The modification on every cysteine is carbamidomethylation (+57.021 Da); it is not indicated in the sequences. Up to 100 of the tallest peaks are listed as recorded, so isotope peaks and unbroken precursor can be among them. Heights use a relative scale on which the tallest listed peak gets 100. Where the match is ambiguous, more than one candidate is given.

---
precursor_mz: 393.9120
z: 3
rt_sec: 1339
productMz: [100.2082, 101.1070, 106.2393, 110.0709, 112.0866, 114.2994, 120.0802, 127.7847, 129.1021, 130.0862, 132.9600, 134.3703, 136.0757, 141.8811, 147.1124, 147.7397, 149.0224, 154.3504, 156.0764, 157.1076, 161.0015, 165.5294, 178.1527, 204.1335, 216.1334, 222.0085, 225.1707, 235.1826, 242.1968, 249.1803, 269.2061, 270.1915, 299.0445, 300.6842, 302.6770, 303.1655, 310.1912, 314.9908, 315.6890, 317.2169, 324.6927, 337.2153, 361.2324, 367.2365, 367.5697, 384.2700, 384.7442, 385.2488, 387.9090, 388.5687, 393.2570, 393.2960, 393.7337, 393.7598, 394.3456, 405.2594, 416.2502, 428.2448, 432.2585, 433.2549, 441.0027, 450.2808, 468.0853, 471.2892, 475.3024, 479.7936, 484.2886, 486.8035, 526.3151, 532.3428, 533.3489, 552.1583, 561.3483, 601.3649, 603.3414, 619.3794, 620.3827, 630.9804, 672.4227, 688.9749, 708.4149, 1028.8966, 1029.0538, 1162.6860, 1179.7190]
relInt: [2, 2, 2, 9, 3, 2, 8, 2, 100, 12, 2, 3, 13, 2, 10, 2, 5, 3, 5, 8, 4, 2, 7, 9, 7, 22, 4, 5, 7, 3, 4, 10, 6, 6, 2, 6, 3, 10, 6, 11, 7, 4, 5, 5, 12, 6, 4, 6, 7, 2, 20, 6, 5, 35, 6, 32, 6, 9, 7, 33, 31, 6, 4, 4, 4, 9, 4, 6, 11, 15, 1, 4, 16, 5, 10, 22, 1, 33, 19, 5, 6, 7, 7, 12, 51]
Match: RLYKSSKIGK
Posterior probability: 99%
Alternatives: -
PTMs: none
Chemical formula: C53H94N16O14
Monoisotopic mass: 1178.7135 Da
Error: +0.5 ppm
Matched intensity: 48%
Cleavages seen: 7 of 9
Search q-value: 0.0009
Protein match: DNA-directed primase/polymerase protein (PRIMPOL, Q96LW4)
Location: 291-300
Species: Homo sapiens
Neutral mass: 1178.714 Da
Explained peaks: 147.1124 is y1, 204.1335 is y2, 317.2169 is y3, 532.3428 is y5, 619.3794 is y6, 310.1912 is y6^2, 270.1915 is b2, 433.2549 is b3, 561.3483 is b4, 324.6927 is b5^2, 432.2585 is b7^2, 129.1021 is y1-H2O, 130.0862 is y1-NH3, 601.3649 is y6-H2O, 315.6890 is b5-H2O^2, 479.7936 is b8-H2O^2, 242.1968 is a2, 405.2594 is a3, 387.9090 is p-H2O^3, 1179.7190 is p, 303.1655 is internal-KSS, 416.2502 is internal-SSKI, 101.1070 is immonium K, 112.0866 is immonium R-NH3, 136.0757 is immonium Y, 533.3489 is y5 isotope, 620.3827 is y6 isotope

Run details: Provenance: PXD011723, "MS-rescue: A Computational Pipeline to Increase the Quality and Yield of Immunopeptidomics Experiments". The sample material stems from Homo sapiens. Protease: none. Acquired on Orbitrap Fusion Lumos.